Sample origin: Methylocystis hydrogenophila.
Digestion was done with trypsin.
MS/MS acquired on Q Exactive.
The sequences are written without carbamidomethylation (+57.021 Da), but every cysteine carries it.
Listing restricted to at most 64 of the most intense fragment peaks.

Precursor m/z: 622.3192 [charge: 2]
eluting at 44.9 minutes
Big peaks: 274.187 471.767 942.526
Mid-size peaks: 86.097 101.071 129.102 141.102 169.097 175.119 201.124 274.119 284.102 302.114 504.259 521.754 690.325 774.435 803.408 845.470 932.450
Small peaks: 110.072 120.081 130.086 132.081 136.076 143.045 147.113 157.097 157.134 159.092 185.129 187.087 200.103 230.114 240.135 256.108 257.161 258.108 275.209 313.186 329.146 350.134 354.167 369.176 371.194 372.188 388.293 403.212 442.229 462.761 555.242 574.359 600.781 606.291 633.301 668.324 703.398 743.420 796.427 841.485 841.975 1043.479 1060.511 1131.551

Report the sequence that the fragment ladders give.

Precursor m/z 622.3192 at 2+ works out to 1242.624 Da neutral mass.

The y series goes from the C-terminus, and its starting value is water plus a proton (19.018):
y1 147.113: +128.095 = K
y2 275.209: +128.096 = K
y3 388.293: +113.084 = L/I
y 574.359: +186.066 = a gap consistent with W, or A + D, or E + G
y 703.398: +129.039 = E
y 774.435: +71.037 = A
y 845.470: +71.035 = A
y 942.526: +97.056 = P
From the final y ion to the whole peptide (MH+): 301.11 = a gap consistent with D + W

These steps get as far as <301.11>PAAE<186.066>LKK, leaving the gaps open. I and L are not distinguished.

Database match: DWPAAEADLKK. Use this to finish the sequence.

301.11 = DW (calculated 301.106)
186.066 = AD (calculated 186.064)
Its calculated mass is 1242.624 Da, and the precursor gives 1242.624.

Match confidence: very strong
Fragment annotation:
86.097  imm. L/I
129.102  y1-H2O+
130.086  y1-NH3+
147.113  y1+
159.092  imm. W
240.135  int PAA
274.119  a2+
275.209  y2+
284.102  b2-H2O+
302.114  b2+
369.176  int PAAE
388.293  y3+
462.761  y9-H2O++
471.767  y9++
555.242  int PAAEAD
574.359  y5+
703.398  y6+
774.435  y7+
845.470  y8+
942.526  y9+